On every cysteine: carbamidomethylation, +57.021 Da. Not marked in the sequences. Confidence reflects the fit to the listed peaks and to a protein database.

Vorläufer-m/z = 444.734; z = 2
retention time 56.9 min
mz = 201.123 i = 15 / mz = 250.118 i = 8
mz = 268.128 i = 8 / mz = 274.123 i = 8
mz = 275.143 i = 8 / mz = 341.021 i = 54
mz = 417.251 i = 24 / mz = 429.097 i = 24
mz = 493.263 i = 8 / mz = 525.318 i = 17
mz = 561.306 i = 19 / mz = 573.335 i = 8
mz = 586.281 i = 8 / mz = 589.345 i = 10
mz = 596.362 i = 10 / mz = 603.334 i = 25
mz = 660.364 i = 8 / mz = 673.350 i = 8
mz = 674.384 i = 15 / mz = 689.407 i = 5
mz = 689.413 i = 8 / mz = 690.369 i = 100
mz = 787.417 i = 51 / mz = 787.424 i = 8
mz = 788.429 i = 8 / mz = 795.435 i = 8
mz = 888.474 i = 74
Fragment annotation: 417.251 is y3; 603.334 is y4; 690.369 is y5; 787.417 is y6; 268.128 is b3-H2O
Best candidate: TPSWIER [strong, 95%]
Matched intensity: 38%
Bonds covered: 4 of 6
Neutral mass: 887.453 Da

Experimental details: Species: Xenopus laevis. The sample: material: chromatin immunoprecipitate from sperm nuclei replicated in egg extract; extract: formaldehyde cross-linked chromatin immunoprecipitation, in-gel tryptic digest. Proteins were subjected to digestion with trypsin. Instrument for these spectra: TripleTOF 4600.